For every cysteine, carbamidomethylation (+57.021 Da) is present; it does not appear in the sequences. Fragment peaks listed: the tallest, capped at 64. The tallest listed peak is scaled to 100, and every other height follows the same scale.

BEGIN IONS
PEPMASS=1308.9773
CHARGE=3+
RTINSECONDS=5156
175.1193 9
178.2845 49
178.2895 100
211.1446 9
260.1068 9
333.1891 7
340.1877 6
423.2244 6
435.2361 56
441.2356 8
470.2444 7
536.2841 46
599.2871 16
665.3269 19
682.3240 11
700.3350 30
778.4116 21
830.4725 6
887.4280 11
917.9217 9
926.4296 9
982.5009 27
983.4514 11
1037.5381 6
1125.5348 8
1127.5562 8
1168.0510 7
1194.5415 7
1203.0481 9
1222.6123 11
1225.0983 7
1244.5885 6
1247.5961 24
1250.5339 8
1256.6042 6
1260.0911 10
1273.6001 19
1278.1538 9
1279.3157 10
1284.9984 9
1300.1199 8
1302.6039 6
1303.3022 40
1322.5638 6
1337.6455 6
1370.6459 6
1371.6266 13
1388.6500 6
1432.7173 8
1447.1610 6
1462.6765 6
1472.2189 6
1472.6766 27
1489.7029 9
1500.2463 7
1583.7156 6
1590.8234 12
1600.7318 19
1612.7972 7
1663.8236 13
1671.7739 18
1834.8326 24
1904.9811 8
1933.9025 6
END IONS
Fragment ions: nothing assigned
Candidate: unassigned

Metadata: Biological source: Escherichia coli. Sample details: fraction: peptide SEC fraction 5. The digest was prepared with trypsin. Which instrument and fragmentation? Orbitrap Fusion Lumos and HCD.